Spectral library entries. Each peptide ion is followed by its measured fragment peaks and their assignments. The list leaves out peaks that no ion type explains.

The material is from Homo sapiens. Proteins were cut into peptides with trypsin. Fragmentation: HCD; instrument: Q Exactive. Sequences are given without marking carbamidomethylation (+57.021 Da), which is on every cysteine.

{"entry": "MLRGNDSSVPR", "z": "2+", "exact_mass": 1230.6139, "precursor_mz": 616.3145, "mz": [104.053, 112.087, 158.092, 175.119, 217.137, 245.131, 255.145, 272.171, 401.233, 485.737, 494.251, 542.280, 545.303, 607.307, 607.803, 660.328, 670.291, 687.322, 831.392, 843.374, 861.385, 932.459, 960.454, 970.469, 1057.505, 1083.549], "intensity": [102, 72, 61, 281, 362, 89, 597, 302, 124, 86, 77, 34, 999, 254, 347, 66, 64, 877, 439, 121, 163, 386, 458, 289, 64, 61], "ion": ["Imm-M", "Imm-R-NH3", "y1-NH3", "y1", "a2", "b2", "y2-NH3", "y2", "b3", "y9-NH3 2+", "y9 2+", "y10-NH3 2+", "y5", "precursor-H2O 2+", "precursor-NH3 2+", "y6", "b6-NH3", "b6", "y8", "b8-H2O", "b8", "a9", "b9", "y9-NH3", "b10", "y10-NH3"]}
Assignment confidence: confident, 99%

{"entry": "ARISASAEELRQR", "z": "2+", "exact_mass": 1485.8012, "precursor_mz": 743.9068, "mz": [175.119, 211.119, 228.145, 303.176, 555.334, 572.360, 592.821, 656.849, 657.347, 701.405, 734.901, 735.394, 786.406, 887.454, 915.451, 1028.531, 1259.661, 1312.692], "intensity": [50, 45, 31, 29, 11, 39, 35, 39, 49, 21, 387, 999, 53, 10, 86, 11, 24, 26], "ion": ["y1", "b2-NH3", "b2", "y2", "y4-NH3", "y4", "b11 2+", "b12 2+", "b12 2+ M+1", "y5", "precursor-H2O 2+", "precursor-NH3 2+", "b8", "a9", "b9", "b10", "y11", "b12"]}
Assignment confidence: confident, 99%

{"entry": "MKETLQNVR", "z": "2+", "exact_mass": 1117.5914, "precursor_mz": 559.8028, "mz": [104.053, 158.092, 175.119, 215.139, 240.134, 243.116, 258.144, 260.142, 274.187, 371.174, 371.203, 388.229, 389.185, 485.277, 485.770, 490.232, 494.282, 499.264, 516.288, 550.801, 603.315, 629.371, 712.408, 730.418, 841.450, 859.460, 987.556], "intensity": [96, 14, 123, 32, 36, 33, 15, 114, 22, 22, 19, 50, 102, 21, 31, 15, 178, 20, 130, 23, 14, 142, 17, 434, 110, 999, 119], "ion": ["Imm-M", "y1-NH3", "y1", "int(TL)", "int(KE-H2O)", "b2-NH3", "int(KE)", "b2", "y2", "b3-H2O", "y3-NH3", "y3", "b3", "y8-H2O 2+", "y8-NH3 2+", "b4", "y8 2+", "y4-NH3", "y4", "precursor-H2O 2+", "b5", "y5", "y6-H2O", "y6", "y7-H2O", "y7", "y8"]}
Assignment confidence: confident, 99%

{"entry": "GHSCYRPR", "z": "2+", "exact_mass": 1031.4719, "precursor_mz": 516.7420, "mz": [110.071, 112.087, 157.108, 167.092, 175.119, 195.087, 264.109, 272.171, 282.120, 419.702, 421.173, 479.718, 488.231, 507.737, 508.230, 574.308, 591.335, 734.337, 751.362, 761.310, 820.386, 821.369, 838.395, 858.366], "intensity": [230, 85, 67, 332, 144, 999, 75, 244, 145, 107, 68, 95, 139, 216, 349, 60, 53, 213, 150, 88, 26, 688, 313, 26], "ion": ["Imm-H", "Imm-R-NH3", "y1-H2O", "a2", "y1", "b2", "b3-H2O", "y2", "b3", "y6 2+", "b7-NH3 2+", "y7-NH3 2+", "y7 2+", "precursor-H2O 2+", "precursor-NH3 2+", "y4-NH3", "y4", "y5-NH3", "y5", "b6", "y6-H2O", "y6-NH3", "y6", "b7"]}
Assignment confidence: confident, 99%

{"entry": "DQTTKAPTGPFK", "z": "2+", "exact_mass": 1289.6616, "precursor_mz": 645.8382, "mz": [129.102, 130.086, 147.112, 155.081, 185.092, 203.102, 216.098, 217.133, 226.082, 227.066, 230.150, 244.092, 245.127, 294.181, 327.129, 331.197, 345.140, 391.233, 402.234, 423.247, 428.177, 448.254, 500.250, 515.289, 524.294, 531.291, 549.301, 579.318, 579.813, 588.323, 627.308, 636.831, 637.329, 699.381, 717.391, 845.485, 882.428, 900.438, 928.523, 946.534, 1029.567, 1047.580, 1144.563], "intensity": [538, 194, 329, 39, 114, 80, 76, 55, 123, 253, 156, 838, 44, 86, 182, 50, 193, 182, 44, 71, 249, 297, 43, 76, 211, 42, 91, 182, 281, 117, 135, 153, 246, 131, 999, 522, 43, 146, 46, 645, 64, 690, 42], "ion": ["y1-H2O", "y1-NH3", "y1", "int(GP)", "int(TT-H2O)", "int(TT)", "a2", "int(PF-CO)", "b2-H2O", "b2-NH3", "int(TK)", "b2", "int(PF)", "y2", "b3-H2O", "int(TTK)", "b3", "y3", "int(TTKA)", "y8 2+", "b4-H2O", "y4", "int(PTGPF)", "y10-H2O 2+", "y10 2+", "y5-H2O", "y5", "y11-H2O 2+", "y11-NH3 2+", "y11 2+", "b6-H2O", "precursor-H2O 2+", "precursor-NH3 2+", "y7-H2O", "y7", "y8", "b9-H2O", "b9", "y9-H2O", "y9", "y10-H2O", "y10", "b11"]}
Assignment confidence: confident, 99%

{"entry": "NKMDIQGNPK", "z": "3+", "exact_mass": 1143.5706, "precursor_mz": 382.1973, "mz": [101.071, 101.108, 104.053, 129.102, 130.086, 147.112, 172.071, 186.087, 225.134, 226.118, 226.155, 243.145, 244.165, 245.110, 247.074, 300.130, 341.181, 356.174, 357.158, 358.207, 374.184, 375.167, 398.203, 415.229, 472.185, 489.211, 526.261, 543.288, 602.295, 771.396], "intensity": [188, 25, 50, 411, 54, 135, 60, 41, 51, 198, 208, 185, 999, 23, 52, 51, 52, 83, 58, 62, 127, 79, 44, 643, 183, 819, 800, 308, 90, 24], "ion": ["Imm-Q", "Imm-K", "Imm-M", "y1-H2O", "y1-NH3", "y1", "int(GN)", "int(QG)", "b2-H2O", "b2-NH3", "y2-H2O", "b2", "y2", "b4 2+", "int(MD)", "int(QGN)", "y3-NH3", "b3-H2O", "b3-NH3", "y3", "b3", "int(KMD)", "y4-NH3", "y4", "b4-NH3", "b4", "y5-NH3", "y5", "b5", "y7"]}
Assignment confidence: confident, 99%